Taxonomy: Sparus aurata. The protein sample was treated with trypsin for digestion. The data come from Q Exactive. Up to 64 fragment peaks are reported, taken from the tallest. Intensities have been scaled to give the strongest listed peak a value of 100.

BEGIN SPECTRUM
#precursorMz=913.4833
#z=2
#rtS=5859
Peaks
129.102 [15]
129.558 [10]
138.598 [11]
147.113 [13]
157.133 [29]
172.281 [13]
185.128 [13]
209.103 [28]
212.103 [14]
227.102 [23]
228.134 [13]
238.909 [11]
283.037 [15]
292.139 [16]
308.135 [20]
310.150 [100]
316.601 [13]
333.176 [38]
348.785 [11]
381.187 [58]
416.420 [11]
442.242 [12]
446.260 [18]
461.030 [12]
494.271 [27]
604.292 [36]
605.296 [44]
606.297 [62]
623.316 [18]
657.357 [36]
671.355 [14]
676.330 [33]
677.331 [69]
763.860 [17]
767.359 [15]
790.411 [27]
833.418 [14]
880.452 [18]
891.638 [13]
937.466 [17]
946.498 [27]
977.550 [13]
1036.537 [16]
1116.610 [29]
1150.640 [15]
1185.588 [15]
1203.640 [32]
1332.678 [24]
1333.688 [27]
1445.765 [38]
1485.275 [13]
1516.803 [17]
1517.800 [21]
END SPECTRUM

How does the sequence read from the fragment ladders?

The precursor is at m/z 913.4833, its charge is 2+, and its neutral mass is 1824.952 Da.

y series from the C-terminal end, starting value H2O + H+ (19.018):
y1 147.113: +128.095 = K
y? 333.176: +186.063 = possibly W, or A + D, or E + G (order not shown)
y? 446.260: +113.084 = L/I
y? 606.297: +160.037 = C(+57.02)
y? 677.331: +71.034 = A
y? 790.411: +113.080 = L/I
y? 946.498: +156.087 = possibly R, or G + V (order not shown)
y? 1116.610: +170.112 = possibly A + V, or G + L/I (order not shown)
y? 1203.640: +87.030 = S
y? 1332.678: +129.038 = E
y? 1445.765: +113.087 = L/I
y? 1516.803: +71.038 = A
Between the last y ion and the whole peptide (MH+): 309.16 = residues left unassigned

b ladder, read from the N-terminal end, beginning with a proton (1.007):
b? 310.150: +309.143 = residues left unassigned
b? 381.187: +71.037 = A
b? 494.271: +113.084 = L/I
b? 623.316: +129.045 = E
b? 767.359: +144.043 = possibly G + S (order not shown)
b? 880.452: +113.093 = L/I
b? 937.466: +57.014 = G
b? 1036.537: +99.071 = V

Joining the ladders at b 767.359 and y 1116.610: 57.00 = G

Partial sequence: [309.143 Da]ALESGLGVLAC(cam)L[186.063 Da]K. Read L as L or I.

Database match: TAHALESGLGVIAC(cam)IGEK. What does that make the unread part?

The gap of 309.143 is TAH, calculated 309.144.
The gap of 186.063 is GE, calculated 186.064.
Total: 1824.940 Da calculated, 1824.952 Da from the precursor.

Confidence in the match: high, 90%
Labelled peaks:
y1-H2O: 129.102
y1: 147.113
int(AL-CO): 157.133
int(AL): 185.128
int(AH): 209.103
int(GLG): 228.134
b3-H2O: 292.139
b3: 310.150
y3: 333.176
b4: 381.187
y4: 446.260
b5: 494.271
b6-H2O: 605.296
y5: 606.297
b6: 623.316
y6: 677.331
b8: 767.359
y7: 790.411
b9: 880.452
b10: 937.466
y9: 946.498
b11: 1036.537
y11: 1116.610
y12: 1203.640
y13: 1332.678
y13 M+1: 1333.688
y14: 1445.765
y15: 1516.803
y15 M+1: 1517.800